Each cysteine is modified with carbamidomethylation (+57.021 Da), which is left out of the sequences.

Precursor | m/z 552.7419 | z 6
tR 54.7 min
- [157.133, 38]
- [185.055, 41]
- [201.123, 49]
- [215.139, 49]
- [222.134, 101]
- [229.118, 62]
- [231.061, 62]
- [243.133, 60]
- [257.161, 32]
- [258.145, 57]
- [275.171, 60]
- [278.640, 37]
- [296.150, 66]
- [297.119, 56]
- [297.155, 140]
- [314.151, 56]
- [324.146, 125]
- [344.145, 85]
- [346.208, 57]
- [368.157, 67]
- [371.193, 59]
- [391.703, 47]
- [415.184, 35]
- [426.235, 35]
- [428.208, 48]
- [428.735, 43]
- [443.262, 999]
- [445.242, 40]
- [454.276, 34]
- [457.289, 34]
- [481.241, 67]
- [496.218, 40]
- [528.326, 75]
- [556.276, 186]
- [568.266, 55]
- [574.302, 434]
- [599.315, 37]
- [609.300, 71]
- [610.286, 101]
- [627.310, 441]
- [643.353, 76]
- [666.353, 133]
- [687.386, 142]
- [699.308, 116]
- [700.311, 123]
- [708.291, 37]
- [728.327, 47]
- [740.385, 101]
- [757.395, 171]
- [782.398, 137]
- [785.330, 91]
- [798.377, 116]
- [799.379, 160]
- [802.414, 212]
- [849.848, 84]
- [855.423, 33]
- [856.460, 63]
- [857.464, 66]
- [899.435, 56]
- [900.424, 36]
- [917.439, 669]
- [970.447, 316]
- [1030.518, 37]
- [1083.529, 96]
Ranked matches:
1. GPPQQHGHHSEFDDEFEDDDPLPAIGHCK: 60%
2. none of these: 40%
Neutral mass: 3310.408 Da
Peak annotations: y6³⁺ (229.118), b6-H2O²⁺ (314.151), y7²⁺ (391.703), y7 (782.398), b14²⁺ (785.330), b15²⁺ (849.848)
Likely also present: LEQGQAIDDLMPAQK (3+), giving b2 (243.133), y2 (275.171), y3 (346.208), b3 (371.193), y4 (443.262), b5 (556.276), y5 (574.302), b6 (627.310), y6 (687.386), y7 (802.414), b8 (855.423), y8 (917.439), b9 (970.447), y9 (1030.518), b10 (1083.529)

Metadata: Species sampled: Mus musculus. The sample: strain: C57; material: sensorimotor cortex homogenate; treatment: alpha-synuclein preformed fibrils; time: 3 months post-injection; extract: phosphopeptide enrichment (PolyMAC). Digestion of the proteins employed trypsin. MS instrument: Orbitrap Fusion Lumos | fragmentation: HCD.